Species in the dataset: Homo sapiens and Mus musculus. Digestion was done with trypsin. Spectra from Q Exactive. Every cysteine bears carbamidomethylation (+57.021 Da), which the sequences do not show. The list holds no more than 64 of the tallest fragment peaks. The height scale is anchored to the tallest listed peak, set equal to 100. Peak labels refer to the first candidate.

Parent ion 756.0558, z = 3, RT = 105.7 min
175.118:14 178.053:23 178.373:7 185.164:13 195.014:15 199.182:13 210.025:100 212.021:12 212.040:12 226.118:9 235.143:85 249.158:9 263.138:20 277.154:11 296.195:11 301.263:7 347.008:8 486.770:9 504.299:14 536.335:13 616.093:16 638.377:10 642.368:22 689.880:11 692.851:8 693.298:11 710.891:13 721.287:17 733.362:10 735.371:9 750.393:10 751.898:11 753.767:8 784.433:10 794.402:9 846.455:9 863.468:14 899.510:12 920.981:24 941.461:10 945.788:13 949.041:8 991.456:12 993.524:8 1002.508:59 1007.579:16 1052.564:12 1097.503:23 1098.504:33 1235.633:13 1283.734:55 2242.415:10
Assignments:
  175.118 y1
  536.335 y10^2
  1283.734 y12
  642.368 y12^2
  710.891 y13^2
  784.433 y14^2
  863.468 y16^2
  920.981 y17^2
  1002.508 y18^2
  263.138 b2
  993.524 y18-H2O^2
  235.143 a2
  750.393 parent-NH3^3
Proposed peptide: YVYDSAFHPDTGEKVVLIGR - 90%
Mods: none
Chemical formula: C104H156N26O31
Cleavages seen: 8 of 19
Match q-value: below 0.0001
Order not shown by the fragments: Y1-V2, S5-A6, P9-D10, T11-G19